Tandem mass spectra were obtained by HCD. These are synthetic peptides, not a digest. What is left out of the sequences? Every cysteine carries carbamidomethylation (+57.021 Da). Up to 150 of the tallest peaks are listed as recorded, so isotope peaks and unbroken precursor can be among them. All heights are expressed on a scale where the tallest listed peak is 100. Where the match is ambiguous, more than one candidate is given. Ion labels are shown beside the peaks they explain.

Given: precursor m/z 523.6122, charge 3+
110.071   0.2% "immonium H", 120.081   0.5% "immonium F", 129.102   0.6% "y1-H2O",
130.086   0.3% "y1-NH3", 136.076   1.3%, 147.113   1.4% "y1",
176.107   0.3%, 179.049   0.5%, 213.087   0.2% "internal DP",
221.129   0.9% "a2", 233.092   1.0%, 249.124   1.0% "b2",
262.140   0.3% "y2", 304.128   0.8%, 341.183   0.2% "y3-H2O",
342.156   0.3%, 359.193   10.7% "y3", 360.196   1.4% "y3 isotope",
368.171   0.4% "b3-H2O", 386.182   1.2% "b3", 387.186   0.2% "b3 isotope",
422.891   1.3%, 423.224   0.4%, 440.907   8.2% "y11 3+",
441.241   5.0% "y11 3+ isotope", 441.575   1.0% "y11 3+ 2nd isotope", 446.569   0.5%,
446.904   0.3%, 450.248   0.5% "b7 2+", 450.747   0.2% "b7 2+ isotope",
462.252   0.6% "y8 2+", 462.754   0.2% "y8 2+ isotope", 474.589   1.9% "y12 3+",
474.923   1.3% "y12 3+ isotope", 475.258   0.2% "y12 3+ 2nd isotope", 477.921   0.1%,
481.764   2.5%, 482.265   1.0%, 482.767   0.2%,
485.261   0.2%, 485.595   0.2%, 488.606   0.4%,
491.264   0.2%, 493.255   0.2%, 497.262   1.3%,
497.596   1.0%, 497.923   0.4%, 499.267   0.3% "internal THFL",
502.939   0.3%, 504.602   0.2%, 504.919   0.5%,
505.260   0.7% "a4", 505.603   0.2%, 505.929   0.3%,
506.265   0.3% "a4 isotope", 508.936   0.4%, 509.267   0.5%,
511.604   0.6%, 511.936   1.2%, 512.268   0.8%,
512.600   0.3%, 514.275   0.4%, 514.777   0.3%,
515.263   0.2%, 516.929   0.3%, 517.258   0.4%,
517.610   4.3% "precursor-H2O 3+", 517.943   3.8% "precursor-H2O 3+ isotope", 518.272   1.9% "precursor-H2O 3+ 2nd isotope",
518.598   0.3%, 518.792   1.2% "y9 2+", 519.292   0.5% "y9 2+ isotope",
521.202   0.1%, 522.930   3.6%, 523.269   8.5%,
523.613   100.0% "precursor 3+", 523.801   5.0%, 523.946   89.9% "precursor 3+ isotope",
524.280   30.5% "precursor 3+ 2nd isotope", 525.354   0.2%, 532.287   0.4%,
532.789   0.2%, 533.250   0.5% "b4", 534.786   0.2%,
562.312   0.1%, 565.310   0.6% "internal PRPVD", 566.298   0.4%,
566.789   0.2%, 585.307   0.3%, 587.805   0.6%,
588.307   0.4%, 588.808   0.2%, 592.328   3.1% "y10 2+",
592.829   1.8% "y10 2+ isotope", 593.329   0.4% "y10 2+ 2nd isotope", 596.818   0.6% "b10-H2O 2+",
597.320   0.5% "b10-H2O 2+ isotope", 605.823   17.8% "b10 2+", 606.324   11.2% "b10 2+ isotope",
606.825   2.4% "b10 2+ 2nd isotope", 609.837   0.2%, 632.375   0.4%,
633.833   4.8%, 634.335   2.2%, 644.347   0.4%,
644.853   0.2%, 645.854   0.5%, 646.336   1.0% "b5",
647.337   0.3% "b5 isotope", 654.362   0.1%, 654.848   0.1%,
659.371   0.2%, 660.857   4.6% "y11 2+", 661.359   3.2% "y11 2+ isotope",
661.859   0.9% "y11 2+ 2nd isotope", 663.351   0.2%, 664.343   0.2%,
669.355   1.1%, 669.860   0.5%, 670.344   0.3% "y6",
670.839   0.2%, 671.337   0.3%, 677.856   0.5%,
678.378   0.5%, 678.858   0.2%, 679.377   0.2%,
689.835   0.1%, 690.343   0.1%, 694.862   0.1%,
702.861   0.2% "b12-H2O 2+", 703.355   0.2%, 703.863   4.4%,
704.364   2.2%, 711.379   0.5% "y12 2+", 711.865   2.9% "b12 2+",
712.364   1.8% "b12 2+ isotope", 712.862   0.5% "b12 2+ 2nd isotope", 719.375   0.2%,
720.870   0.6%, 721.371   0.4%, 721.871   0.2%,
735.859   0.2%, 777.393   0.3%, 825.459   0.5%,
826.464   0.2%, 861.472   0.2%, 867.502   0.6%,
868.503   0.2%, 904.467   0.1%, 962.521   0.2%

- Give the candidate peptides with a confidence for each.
  * FTHFLPRPVDPDK: 0.99